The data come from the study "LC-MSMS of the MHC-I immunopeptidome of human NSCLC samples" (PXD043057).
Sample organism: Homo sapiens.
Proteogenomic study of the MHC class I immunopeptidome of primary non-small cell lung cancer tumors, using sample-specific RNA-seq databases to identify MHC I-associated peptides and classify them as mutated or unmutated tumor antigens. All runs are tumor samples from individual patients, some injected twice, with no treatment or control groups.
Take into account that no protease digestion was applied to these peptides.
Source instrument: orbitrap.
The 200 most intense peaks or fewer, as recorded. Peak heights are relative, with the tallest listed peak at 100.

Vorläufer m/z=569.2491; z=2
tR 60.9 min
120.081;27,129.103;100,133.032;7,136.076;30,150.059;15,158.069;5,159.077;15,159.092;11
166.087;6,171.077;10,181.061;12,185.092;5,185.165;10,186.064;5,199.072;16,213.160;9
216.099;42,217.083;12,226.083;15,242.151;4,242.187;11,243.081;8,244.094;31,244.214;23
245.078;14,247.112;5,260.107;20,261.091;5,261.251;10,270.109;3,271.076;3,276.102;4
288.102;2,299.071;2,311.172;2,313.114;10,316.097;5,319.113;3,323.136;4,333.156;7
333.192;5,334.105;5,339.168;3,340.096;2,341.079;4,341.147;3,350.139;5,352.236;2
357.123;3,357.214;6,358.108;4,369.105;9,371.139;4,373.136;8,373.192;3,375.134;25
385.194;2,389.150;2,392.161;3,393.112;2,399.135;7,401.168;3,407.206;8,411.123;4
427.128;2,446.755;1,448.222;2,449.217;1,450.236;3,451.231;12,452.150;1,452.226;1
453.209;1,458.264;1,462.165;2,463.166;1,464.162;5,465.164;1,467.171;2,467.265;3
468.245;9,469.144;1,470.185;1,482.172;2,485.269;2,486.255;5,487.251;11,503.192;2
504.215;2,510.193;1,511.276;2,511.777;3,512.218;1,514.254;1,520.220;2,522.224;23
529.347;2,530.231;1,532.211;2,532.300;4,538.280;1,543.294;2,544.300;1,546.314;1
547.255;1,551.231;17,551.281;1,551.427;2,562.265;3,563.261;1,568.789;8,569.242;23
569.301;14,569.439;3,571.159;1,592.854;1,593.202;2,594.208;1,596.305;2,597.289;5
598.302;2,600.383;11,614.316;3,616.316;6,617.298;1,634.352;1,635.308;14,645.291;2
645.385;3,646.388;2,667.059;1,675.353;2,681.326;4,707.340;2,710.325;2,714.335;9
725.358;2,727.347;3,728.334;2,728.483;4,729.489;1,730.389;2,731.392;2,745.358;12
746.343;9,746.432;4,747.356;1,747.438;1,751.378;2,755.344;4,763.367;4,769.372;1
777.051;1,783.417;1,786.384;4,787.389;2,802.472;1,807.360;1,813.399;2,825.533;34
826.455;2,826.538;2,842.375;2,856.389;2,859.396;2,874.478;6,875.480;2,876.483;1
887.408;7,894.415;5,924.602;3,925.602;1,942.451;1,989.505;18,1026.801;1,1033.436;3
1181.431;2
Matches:
1) NEMQLKDEM - almost certain
PTMs: none
Theoretical neutral mass: 1136.4842 Da
Mass error: -0.5 ppm
Explained intensity: 22%
Protein's organism: Homo sapiens
Explained peaks: y1 (150.059) | a2 (216.099) | b2-H2O (226.083) | b2 (244.094) | y2-H2O (261.091) | b3-H2O (357.123) | LKD internal (357.214) | b3-NH3 (358.108) | EMQ-H2O internal (371.139) | MQL internal (373.192) | b3 (375.134) | EMQ internal (389.150) | QLKD internal (485.269) | LKDE internal (486.255) | b4 (503.192) | y4-H2O (504.215) | y4 (522.224) | y5-H2O (617.298) | y5 (635.308) | b6-NH3 (727.347) | y6-H2O (745.358) | y6-NH3 (746.343) | y6 (763.367) | b7-NH3 (842.375) | b7 (859.396) | y7 (894.415)